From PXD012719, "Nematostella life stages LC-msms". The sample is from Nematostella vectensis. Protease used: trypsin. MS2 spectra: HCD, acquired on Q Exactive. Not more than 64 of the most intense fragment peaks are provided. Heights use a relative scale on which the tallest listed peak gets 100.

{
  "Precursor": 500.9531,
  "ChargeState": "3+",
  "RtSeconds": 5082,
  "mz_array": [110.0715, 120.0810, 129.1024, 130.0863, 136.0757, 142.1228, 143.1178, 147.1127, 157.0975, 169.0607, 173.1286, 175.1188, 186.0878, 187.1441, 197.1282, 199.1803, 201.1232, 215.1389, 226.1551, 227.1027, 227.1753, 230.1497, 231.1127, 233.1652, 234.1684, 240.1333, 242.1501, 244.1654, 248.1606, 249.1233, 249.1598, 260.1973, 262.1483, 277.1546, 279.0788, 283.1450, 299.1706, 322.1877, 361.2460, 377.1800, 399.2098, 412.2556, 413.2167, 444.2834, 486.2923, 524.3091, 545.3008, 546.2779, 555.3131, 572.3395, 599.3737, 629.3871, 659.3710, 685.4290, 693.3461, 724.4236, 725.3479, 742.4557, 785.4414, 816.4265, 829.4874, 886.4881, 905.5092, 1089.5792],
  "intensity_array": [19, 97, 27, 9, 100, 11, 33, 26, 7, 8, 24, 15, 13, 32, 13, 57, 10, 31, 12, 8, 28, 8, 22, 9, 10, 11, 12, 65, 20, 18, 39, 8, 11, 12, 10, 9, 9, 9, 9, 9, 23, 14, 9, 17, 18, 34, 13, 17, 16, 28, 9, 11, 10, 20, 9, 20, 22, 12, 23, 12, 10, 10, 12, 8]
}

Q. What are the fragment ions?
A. immonium Y at 136.0757 | y2 at 244.1654 | a2 at 199.1803 | b2 at 227.1753 | y5 at 572.3395 | y1-H2O at 129.1024 | y1 at 147.1127 | y6 at 685.4290 | y4 at 444.2834 | y5-NH3 at 555.3131 | b4 at 412.2556 | y10++ at 545.3008 | y2-H2O at 226.1551 | b8 at 816.4265 | y8 at 905.5092 | y1-NH3 at 130.0863 | internal IGQ at 299.1706

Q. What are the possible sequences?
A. LIGQPSGYIQSLPK (prob. 99%)

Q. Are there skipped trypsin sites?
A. Missed cleavages: none.

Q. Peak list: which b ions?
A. b2, b4 and b8.